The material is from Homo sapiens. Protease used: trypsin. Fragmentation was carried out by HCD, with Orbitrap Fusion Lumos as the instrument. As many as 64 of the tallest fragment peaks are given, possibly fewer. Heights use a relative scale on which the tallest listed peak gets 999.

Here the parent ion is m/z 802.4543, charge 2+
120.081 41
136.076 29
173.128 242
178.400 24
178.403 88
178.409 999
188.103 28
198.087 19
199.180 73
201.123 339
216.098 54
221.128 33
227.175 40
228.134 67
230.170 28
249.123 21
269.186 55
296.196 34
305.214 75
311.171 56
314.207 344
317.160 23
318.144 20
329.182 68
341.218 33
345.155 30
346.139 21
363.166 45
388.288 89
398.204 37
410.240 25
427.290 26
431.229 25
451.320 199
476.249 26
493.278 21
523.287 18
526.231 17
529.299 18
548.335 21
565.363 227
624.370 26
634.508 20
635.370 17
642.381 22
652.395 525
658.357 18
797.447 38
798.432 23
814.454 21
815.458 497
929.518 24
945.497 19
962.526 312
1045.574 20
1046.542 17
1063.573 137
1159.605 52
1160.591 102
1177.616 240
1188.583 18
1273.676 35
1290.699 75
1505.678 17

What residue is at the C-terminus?
K (lysine).

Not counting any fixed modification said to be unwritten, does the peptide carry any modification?
Yes. Modification entry: a TMTpro tag on K11.

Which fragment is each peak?
* 120.081 = F immonium
* 136.076 = Y immonium
* 173.128 = a2
* 188.103 = internal NT-28
* 198.087 = internal NT-18
* 199.180 = internal LI-28
* 201.123 = b2
* 216.098 = internal NT
* 221.128 = internal TF-28
* 227.175 = internal LI
* 228.134 = internal IN
* 249.123 = internal TF
* 296.196 = b3-18
* 305.214 = tag ion
* 311.171 = internal INT-18
* 314.207 = b3
* 329.182 = internal INT
* 341.218 = internal IIN
* 345.155 = internal NTF-18
* 363.166 = internal NTF
* 427.290 = b4
* 451.320 = y1
* 476.249 = internal INTF
* 523.287 = y6-18(2+)
* 526.231 = internal NTFY
* 548.335 = y2-17
* 565.363 = y2
* 624.370 = b6-18
* 635.370 = y3-17
* 642.381 = b6
* 652.395 = y3
* 797.447 = y4-18
* 798.432 = y4-17
* 815.458 = y4
* 945.497 = y5-17
* 962.526 = y5
* 1046.542 = y6-17
* 1063.573 = y6
* 1159.605 = y7-18
* 1160.591 = y7-17
* 1177.616 = y7
* 1273.676 = y8-17
* 1290.699 = y8

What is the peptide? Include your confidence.
  SLIINTFYSNK(+304.21) 0.99

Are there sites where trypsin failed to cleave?
It has none.